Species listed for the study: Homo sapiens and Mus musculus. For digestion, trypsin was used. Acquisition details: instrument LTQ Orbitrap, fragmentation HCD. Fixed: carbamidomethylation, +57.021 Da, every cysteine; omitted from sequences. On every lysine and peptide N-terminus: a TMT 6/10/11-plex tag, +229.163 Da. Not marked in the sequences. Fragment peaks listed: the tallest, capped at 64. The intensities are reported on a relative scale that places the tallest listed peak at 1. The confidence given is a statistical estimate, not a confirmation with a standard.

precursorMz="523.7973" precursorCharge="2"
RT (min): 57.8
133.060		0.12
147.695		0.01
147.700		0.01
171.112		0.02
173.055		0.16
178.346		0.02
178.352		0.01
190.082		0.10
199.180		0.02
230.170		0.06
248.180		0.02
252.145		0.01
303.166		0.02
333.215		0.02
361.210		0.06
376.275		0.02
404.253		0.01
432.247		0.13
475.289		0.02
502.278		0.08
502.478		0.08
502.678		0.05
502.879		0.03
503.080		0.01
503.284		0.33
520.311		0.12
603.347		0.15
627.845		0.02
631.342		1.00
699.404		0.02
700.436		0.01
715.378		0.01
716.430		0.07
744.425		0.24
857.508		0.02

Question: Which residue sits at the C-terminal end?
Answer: N = asparagine.

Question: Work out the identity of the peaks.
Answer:
y1 133.060
int. IG 171.112
y2-NH3 173.055
y2 190.082
cleaved tag 230.170
y3 303.166
a1 333.215
b1 361.210
a2 404.253
b2 432.247
a3 475.289
b3 503.284
a4 603.347
b4 631.342
a5 716.430
b5 744.425
b6 857.508

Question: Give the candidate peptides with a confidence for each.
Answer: MAAQIIGN
Reliability: 0.99